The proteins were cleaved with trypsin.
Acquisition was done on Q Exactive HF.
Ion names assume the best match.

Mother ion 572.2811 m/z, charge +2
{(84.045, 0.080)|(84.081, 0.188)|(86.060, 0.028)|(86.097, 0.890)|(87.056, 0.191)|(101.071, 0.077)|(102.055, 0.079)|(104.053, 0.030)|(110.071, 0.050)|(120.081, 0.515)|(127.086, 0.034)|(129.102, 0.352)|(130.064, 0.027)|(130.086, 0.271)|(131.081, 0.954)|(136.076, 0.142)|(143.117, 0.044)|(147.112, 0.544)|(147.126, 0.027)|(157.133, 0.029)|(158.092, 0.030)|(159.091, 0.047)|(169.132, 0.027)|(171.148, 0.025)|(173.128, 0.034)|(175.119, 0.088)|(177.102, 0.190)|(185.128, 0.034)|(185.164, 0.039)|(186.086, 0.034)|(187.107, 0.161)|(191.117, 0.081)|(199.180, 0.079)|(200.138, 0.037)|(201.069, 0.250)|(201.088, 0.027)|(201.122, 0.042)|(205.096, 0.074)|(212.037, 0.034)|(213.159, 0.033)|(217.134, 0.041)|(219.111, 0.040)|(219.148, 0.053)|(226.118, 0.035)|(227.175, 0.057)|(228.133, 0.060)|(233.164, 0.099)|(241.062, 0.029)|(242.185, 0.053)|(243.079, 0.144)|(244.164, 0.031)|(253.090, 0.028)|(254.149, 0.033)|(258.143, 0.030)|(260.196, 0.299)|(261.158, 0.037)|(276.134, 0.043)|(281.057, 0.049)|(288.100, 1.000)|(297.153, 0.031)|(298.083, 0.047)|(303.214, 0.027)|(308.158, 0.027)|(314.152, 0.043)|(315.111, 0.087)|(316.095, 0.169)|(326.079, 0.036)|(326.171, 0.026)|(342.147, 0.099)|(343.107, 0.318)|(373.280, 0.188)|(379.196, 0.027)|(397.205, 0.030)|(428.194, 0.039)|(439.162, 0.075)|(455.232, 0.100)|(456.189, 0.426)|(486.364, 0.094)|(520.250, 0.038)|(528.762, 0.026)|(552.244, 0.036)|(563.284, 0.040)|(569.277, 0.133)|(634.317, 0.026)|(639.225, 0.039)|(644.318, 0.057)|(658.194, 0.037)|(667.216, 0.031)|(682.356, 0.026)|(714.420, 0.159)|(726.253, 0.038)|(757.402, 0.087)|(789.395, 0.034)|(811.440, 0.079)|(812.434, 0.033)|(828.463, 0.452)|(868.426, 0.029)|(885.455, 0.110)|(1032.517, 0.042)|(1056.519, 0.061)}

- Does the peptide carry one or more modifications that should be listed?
  Yes, N-ethylmaleimide on C2 and N-ethylmaleimide on C4.

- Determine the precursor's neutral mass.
  Neutral mass = 2 × (m/z − 1.00728) = 1142.548 Da.

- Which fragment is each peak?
  84.081: immonium K-NH3; 86.097: immonium L/I; 87.056: immonium N; 129.102: y1-H2O; 130.086: y1-NH3; 147.112: y1; 242.185: y2-H2O; 260.196: y2; 288.100: a2; 298.083: b2-H2O; 316.095: b2; 373.280: y3; 455.232: internal C(+125.05)LL; 456.189: internal NC(+125.05)L; 486.364: y4; 520.250: y7-NH3++; 528.762: y7++; 569.277: internal NC(+125.05)LL; 658.194: b4; 714.420: y5; 811.440: y6-NH3; 828.463: y6; 1056.519: y7

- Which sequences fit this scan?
  1) SC(+125.05)NC(+125.05)LLLK (confidence 99%)